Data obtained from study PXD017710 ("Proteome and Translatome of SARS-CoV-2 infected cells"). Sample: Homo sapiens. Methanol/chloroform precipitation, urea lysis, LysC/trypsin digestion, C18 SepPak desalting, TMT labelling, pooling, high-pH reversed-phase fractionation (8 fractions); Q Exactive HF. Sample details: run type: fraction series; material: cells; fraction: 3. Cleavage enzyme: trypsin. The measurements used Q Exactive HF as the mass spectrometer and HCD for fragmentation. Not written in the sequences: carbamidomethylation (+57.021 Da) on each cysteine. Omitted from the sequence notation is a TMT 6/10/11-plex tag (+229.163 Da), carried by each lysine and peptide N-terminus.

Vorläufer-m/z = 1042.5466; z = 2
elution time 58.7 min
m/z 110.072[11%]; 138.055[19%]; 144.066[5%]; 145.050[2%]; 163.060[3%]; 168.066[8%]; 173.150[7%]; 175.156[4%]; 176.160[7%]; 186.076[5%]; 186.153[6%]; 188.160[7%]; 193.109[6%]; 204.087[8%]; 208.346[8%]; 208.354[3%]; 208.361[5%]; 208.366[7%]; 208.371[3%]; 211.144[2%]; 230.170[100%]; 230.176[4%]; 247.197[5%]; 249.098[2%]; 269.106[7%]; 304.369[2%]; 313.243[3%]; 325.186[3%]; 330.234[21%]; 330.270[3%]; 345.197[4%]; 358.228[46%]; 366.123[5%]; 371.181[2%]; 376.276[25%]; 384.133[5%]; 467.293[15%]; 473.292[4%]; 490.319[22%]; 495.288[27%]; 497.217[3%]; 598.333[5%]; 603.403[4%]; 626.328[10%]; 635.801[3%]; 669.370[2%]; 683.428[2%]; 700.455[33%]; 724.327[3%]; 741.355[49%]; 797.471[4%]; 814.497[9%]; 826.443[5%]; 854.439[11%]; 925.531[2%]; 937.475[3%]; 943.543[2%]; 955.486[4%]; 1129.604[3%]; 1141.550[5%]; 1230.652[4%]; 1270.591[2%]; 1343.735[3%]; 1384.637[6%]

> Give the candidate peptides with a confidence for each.
- QHMDITGEENPLNK (confidence 99%)

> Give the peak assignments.
230.170  whole tag
741.355  b4
358.228  b1
700.455  y4
495.288  b2
376.276  y1
490.319  y2
330.234  a1
467.293  a2
110.072  immonium H
854.439  b5
626.328  b3
814.497  y5
269.106  internal HM
1384.637  b10
1141.550  b8
384.133  internal HMD
826.443  a5
598.333  a3
797.471  y5-NH3
473.292  y2-NH3
1230.652  y9
603.403  y3
955.486  b6
497.217  internal HMDI
325.186  internal NPL
1129.604  y8
635.801  b9²⁺
937.475  b6-H2O
724.327  b4-NH3
1343.735  y10
943.543  y6
211.144  internal PL
1270.591  b9
683.428  y4-NH3
925.531  y6-H2O

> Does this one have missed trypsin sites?
The peptide contains none.

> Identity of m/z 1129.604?
That peak, m/z 1129.604, is y8: the last 8 residues (GEENPLNK), charge 1+.

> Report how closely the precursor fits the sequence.
Referenced to the computed m/z of 1042.5460, the error is +0.6 ppm.